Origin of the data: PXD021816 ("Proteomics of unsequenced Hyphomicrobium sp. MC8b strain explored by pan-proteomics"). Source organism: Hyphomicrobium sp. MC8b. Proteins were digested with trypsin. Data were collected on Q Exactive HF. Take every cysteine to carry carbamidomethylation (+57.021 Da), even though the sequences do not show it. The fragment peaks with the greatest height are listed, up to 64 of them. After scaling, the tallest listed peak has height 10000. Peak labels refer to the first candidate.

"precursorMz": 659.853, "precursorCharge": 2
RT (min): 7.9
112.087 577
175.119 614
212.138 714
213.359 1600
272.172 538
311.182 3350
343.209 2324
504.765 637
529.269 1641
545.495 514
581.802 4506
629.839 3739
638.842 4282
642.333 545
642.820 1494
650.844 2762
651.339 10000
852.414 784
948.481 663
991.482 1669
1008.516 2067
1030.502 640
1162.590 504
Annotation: 651.339 precursor-NH3 2+, 311.182 b3, 650.844 precursor-H2O 2+, 343.209 y3, 1008.516 y9, 529.269 y5, 1030.502 b10-NH3, 504.765 y9 2+, 175.119 y1, 112.087 imm. R-NH3, 272.172 y2
Best hit: GPRPPREGEAPR
Probability: 0.90
Matched intensity: 54%; Backbone bonds with an ion: 5 of 11; Source protein: Small ribosomal subunit protein bS6 (rpsF, A0A1I7NWH2)